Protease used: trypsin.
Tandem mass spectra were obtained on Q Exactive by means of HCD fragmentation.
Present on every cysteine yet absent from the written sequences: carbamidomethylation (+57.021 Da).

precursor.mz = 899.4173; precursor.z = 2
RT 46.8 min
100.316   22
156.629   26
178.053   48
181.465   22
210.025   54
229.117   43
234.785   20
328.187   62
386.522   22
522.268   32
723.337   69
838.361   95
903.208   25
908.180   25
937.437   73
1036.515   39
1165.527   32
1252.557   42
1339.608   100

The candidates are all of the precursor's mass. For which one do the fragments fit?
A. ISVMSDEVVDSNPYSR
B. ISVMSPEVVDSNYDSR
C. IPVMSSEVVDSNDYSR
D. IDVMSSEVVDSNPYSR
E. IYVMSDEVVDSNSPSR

(D)
b and y ion matches: 6 for A, 0 for B, 0 for C, 10 for D and 3 for E.

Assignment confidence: 99%
Ion assignments:
- y12, 1339.608
- y7, 838.361
- y8, 937.437
- y6, 723.337
- b3, 328.187
- b2, 229.117
- y11, 1252.557
- y9, 1036.515
- y10, 1165.527
- y4, 522.268